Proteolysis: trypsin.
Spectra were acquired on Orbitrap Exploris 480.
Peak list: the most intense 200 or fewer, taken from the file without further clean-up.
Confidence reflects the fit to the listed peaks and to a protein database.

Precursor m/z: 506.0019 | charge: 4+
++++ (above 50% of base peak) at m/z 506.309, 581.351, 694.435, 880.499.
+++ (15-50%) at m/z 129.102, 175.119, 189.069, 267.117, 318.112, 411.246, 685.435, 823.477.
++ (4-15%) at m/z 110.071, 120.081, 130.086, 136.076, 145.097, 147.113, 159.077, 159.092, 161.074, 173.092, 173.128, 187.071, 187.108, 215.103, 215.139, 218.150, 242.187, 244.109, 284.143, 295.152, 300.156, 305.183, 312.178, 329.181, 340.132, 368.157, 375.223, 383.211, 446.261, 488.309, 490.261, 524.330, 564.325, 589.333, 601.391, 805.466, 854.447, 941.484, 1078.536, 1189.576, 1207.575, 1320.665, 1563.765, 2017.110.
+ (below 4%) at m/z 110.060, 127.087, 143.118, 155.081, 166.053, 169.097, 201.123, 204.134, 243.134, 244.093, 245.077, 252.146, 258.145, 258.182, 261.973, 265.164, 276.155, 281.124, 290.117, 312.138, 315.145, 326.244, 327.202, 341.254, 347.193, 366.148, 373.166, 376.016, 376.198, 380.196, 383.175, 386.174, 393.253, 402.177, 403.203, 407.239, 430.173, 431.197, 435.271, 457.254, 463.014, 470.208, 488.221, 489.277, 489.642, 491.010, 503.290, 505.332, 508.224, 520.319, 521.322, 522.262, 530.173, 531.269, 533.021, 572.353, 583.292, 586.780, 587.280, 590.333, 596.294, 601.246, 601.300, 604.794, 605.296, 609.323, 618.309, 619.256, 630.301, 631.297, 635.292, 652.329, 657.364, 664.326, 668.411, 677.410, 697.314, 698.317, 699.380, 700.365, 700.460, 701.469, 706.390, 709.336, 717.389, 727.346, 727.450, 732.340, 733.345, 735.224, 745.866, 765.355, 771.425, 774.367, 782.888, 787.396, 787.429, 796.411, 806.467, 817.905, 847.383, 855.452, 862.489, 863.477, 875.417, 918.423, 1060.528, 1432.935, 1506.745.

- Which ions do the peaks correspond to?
  110.071 = H immonium; 129.102 = y1-H2O; 130.086 = y1-NH3; 145.097 = a2; 147.113 = y1; 155.081 = b2-H2O; 159.092 = W immonium; 173.092 = b2; 187.108 = y2-NH3; 204.134 = y2; 305.183 = y3; 403.203 = y11^3+; 490.261 = y5; 589.333 = y6; 590.333 = y6 M+1; 652.329 = y12-NH3^2+; 699.380 = y7-H2O; 700.365 = y7-NH3; 717.389 = y7; 817.905 = y15^2+; 854.447 = y8; 855.452 = y8 M+1; 875.417 = y16^2+; 941.484 = y9; 1060.528 = y10-H2O; 1078.536 = y10; 1189.576 = y11-H2O; 1207.575 = y11; 1320.665 = y12; 1506.745 = y13; 1563.765 = y14

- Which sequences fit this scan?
  ATVDAGWIEHSHQVGQTGK
Posterior probability: 0.99
Likely co-fragmented peptide: MGELGLVHR (2+), giving 175.119 = y1; 189.069 = b2; 312.178 = y2; 318.112 = b3; 411.246 = y3; 431.197 = b4; 488.221 = b5; 524.330 = y4; 581.351 = y5; 601.300 = b6; 694.435 = y6; 823.477 = y7; 880.499 = y8